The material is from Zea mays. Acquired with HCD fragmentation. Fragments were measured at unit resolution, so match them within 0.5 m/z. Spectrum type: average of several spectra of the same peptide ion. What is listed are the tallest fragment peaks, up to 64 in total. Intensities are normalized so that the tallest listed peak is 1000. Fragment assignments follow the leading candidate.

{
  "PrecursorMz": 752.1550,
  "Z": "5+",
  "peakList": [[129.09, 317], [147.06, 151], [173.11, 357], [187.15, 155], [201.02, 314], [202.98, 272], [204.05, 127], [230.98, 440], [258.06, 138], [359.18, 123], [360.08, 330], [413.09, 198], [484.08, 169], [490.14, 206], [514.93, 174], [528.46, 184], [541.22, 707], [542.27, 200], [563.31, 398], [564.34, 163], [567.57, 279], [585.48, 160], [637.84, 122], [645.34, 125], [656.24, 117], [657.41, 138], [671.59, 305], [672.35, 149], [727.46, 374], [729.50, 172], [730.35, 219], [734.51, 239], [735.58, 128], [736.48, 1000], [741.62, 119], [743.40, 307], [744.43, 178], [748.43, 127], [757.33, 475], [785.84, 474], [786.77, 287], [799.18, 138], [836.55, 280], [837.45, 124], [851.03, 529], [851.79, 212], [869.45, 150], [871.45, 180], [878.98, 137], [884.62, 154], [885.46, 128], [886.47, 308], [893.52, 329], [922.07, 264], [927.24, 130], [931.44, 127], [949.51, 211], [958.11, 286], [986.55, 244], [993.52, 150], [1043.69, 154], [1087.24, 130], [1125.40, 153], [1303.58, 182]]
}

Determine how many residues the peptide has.
Residue count: 34.

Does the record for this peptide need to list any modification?
No, nothing to report.

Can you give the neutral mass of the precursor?
3755.739 Da, calculated as (m/z − 1.00728) × 5.

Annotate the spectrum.
147.06: y1, 541.22: y5, 799.18: y7, 927.24: y8, 528.46: y9²⁺, 736.48: y13²⁺, 785.84: y14²⁺, 836.55: y15²⁺, 893.52: y16²⁺, 958.11: y17²⁺, 993.52: y18²⁺, 230.98: b2, 360.08: b3, 851.03: b15²⁺, 886.47: b16²⁺, 922.07: b17²⁺, 986.55: b18²⁺, 1043.69: b19²⁺, 129.09: y1-H2O, 258.06: y2-H2O, 202.98: a2, 931.44: a8, 542.27: y5 isotope

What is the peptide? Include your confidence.
TEEVEDKKEEAPTVDAAENTVEGDDKKEEPPAEK
Chance of being right: 99%

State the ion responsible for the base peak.
The peak at m/z 736.48 is assigned to y13²⁺, which represents the last 13 residues (EGDDKKEEPPAEK), charge 2+.

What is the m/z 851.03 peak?
Peak m/z 851.03 -> b15²⁺: the first 15 residues (TEEVEDKKEEAPTVD), charge 2+.

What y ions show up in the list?
y1, y5, y7, y8, y9, y13, y14, y15, y16, y17 and y18.